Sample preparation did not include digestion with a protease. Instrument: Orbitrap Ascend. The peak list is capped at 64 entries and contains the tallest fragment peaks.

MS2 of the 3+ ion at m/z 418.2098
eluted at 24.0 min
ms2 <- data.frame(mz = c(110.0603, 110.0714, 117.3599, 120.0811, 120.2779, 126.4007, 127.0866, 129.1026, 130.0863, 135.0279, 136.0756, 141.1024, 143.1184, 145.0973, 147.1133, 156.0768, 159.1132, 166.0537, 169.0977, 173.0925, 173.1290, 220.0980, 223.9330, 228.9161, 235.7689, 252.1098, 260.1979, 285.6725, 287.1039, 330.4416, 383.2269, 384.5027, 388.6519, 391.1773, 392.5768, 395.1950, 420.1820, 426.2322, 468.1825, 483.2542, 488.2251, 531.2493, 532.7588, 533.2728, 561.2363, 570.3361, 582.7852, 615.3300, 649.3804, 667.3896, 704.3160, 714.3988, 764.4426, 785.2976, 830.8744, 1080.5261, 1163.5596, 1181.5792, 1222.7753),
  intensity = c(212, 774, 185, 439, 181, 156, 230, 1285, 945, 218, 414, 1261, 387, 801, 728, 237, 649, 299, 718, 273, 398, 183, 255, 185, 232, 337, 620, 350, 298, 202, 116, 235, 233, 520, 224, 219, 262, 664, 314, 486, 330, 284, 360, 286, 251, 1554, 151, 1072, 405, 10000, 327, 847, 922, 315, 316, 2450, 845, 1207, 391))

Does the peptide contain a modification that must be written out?
No, there is none to report.

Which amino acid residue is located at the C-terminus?
K, that is, lysine.

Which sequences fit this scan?
1. ATDNHVHSMLK, confident, 99%

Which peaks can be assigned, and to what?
{"imm H": 110.0714, "y1-H2O": 129.1026, "y1-NH3": 130.0863, "a2": 145.0973, "y1": 147.1133, "b2": 173.0925, "y2": 260.1979, "y7²⁺": 426.2322, "internal TDNH": 468.1825, "y8²⁺": 483.2542, "y5": 615.3300, "y6": 714.3988, "y9": 1080.5261, "y10-H2O": 1163.5596, "y10": 1181.5792}

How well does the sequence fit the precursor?
Using the theoretical m/z of 418.2083, one obtains an error of +3.6 ppm.

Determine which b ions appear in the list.
b2.

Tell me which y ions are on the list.
y1, y2, y5, y6, y7, y8, y9 and y10.

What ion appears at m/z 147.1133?
The m/z 147.1133 peak is y1, meaning the last residue (K), charge 1+.